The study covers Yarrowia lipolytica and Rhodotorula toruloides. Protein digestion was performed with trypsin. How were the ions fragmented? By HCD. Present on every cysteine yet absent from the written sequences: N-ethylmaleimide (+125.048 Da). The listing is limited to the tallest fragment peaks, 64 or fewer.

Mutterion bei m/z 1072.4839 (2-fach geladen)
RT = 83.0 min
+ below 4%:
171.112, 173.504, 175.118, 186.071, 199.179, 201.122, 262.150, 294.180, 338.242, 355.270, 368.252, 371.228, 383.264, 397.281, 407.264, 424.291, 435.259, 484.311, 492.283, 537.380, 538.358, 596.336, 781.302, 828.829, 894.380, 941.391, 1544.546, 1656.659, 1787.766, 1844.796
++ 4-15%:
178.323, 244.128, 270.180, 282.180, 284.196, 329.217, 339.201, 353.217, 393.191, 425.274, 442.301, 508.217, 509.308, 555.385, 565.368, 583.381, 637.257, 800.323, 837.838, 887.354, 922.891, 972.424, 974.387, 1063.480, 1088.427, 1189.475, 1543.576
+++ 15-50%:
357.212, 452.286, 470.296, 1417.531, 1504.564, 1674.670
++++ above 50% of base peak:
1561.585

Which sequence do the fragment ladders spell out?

For precursor m/z 1072.4839 and charge 2+: neutral mass 2142.953 Da.

Take water plus a proton (19.018) as the start and read the y series from the C-terminus:
y1 175.118: +156.100 = R
y2 262.150: +87.032 = S
y3 393.191: +131.041 = M
y4 508.217: +115.026 = D
y5 637.257: +129.040 = E
y6 800.323: +163.066 = Y
y7 887.354: +87.031 = S
y8 974.387: +87.033 = S
y9 1088.427: +114.040 = N
y10 1189.475: +101.048 = T
y11 1417.531: +228.056 = C(+125.05)
y12 1504.564: +87.033 = S
y13 1561.585: +57.021 = G
y14 1674.670: +113.085 = L/I
y15 1787.766: +113.096 = L/I
Mass difference, last y ion to MH+: 356.19 = residues not identified by this step

Beginning at a proton (1.007), read the b ions from the N-terminus:
b2 201.122: +200.115 = tentatively L/I + S, or T + V, order unknown
b 357.212: +156.090 = tentatively R, or G + V, order unknown
b 470.296: +113.084 = L/I
b 583.381: +113.085 = L/I

From these steps alone: [200.115][156.090]LLGSCTNSSYEDMSR. Each L may be isoleucine.

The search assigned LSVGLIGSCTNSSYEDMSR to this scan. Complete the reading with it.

LS weighs 200.116, for the gap of 200.115.
VG weighs 156.090, for the gap of 156.090.
Total: 2142.956 Da calculated, 2142.953 Da from the precursor.

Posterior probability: 0.99
Fragment assignments: 171.11 internal GL, 175.12 y1, 201.12 b2, 244.13 internal SVG, 262.15 y2, 270.18 internal VGL, 282.18 b3-H2O, 284.20 internal GLI, 329.22 a4, 339.20 b4-H2O, 357.21 b4, 371.23 internal LIGS, 383.26 internal VGLI, 393.19 y3, 442.30 a5, 452.29 b5-H2O, 470.30 b5, 508.22 y4, 555.39 a6, 565.37 b6-H2O, 583.38 b6, 637.26 y5, 781.30 y13²⁺, 800.32 y6, 828.83 y14-H2O²⁺, 837.84 y14²⁺, 887.35 y7, 894.38 y15²⁺, 922.89 y16²⁺, 972.42 y17²⁺, 974.39 y8, 1063.48 parent-H2O²⁺, 1088.43 y9, 1189.48 y10, 1417.53 y11, 1504.56 y12, 1543.58 y13-H2O, 1544.55 y13-NH3, 1561.59 y13, 1656.66 y14-H2O, 1674.67 y14, 1787.77 y15